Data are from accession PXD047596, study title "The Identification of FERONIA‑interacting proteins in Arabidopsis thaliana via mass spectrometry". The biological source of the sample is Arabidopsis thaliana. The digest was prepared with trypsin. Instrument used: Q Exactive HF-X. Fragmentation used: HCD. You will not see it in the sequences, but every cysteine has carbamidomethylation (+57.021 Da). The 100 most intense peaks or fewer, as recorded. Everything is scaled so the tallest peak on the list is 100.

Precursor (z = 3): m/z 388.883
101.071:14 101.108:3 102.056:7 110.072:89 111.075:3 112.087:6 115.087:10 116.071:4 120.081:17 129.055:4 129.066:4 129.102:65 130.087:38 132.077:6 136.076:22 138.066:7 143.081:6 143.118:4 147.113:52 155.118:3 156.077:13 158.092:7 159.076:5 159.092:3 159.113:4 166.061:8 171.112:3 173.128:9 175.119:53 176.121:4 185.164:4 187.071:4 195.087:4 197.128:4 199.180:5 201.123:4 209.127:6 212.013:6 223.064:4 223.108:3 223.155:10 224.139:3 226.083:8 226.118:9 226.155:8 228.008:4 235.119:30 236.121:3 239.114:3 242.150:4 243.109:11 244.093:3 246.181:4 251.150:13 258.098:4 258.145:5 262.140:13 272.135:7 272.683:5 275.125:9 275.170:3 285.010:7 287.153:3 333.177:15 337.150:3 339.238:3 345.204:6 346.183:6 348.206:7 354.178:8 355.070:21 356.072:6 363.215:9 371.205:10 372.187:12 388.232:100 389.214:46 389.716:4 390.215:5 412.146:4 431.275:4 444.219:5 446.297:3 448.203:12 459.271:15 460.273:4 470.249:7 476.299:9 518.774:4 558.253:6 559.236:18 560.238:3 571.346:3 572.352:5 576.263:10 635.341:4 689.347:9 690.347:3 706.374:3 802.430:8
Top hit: KPHLLQDADK (confident)
Molecular formula: C51H85N15O16
Theoretical neutral mass: 1163.6299 Da
Share of listed intensity explained: 41%
Bonds covered: 9 of 9
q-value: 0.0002
Observed mass: 1163.627 Da
Residues whose order the peaks leave open: none
Annotated peaks: y1 = 147.11; y2 = 262.14; y3 = 333.18; y4 = 448.20; y5 = 576.26; y6 = 689.35; y7 = 802.43; y8(2+) = 470.25; y9(2+) = 518.77; y9(3+) = 346.18; b2 = 226.16; b3 = 363.22; b4 = 476.30; y1-18 = 129.10; y1-17 = 130.09; y5-18 = 558.25; y5-17 = 559.24; b2-17 = 209.13; b3-18 = 345.20; b4-17 = 459.27; b5-17 = 572.35; a1 = 101.11; int(PHL) = 348.21; imm Q = 101.07; imm H = 110.07; imm H iso1 = 111.08; b4-17 iso1 = 460.27; y5-17 iso1 = 560.24; y6 iso1 = 690.35